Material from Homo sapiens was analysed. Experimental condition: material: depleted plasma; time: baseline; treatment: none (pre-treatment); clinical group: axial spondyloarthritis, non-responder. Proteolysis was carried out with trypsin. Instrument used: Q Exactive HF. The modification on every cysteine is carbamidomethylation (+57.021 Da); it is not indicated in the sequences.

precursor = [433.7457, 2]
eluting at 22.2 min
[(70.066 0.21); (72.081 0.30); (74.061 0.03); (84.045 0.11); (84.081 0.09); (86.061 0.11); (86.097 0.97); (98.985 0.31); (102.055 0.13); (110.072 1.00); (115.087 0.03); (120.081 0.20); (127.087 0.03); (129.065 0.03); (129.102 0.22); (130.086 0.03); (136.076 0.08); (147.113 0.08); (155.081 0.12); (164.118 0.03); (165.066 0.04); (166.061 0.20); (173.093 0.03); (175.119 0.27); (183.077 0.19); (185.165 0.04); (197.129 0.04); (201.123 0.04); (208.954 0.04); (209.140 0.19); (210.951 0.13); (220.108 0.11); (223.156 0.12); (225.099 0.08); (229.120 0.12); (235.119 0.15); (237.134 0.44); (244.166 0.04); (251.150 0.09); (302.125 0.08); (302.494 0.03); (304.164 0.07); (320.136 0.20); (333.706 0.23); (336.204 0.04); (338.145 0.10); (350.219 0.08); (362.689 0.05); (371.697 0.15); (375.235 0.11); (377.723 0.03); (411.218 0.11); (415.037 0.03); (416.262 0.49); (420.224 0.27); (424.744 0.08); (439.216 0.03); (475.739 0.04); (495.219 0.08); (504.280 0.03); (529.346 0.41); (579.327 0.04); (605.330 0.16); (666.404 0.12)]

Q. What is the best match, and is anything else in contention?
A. EAHLIQR
Confidence: 0.85
Could also be: something else (0.15)

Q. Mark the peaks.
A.
m/z 175.119: y1 +R
m/z 416.262: y3 +IQ
m/z 529.346: y4 +L
m/z 666.404: y5 +H
m/z 333.706: y5^2
m/z 338.145: b3 +EAH
m/z 183.077: b2-18
m/z 320.136: b3-18
m/z 102.055: a1
m/z 173.093: a2
m/z 424.744: parent-18^2
m/z 223.156: int(HL-28)
m/z 251.150: int(HL)
m/z 84.045: immonium E-18
m/z 86.097: immonium L/I
m/z 110.072: immonium H

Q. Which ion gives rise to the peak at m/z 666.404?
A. The peak at m/z 666.404 comes from y5, that is, the last 5 residues (HLIQR), charge 1+.

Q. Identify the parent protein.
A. DNA polymerase epsilon catalytic subunit A (POLE, Q07864), residues 340 to 346.

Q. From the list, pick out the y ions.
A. y1, y3, y4 and y5.

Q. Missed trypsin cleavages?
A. It has none.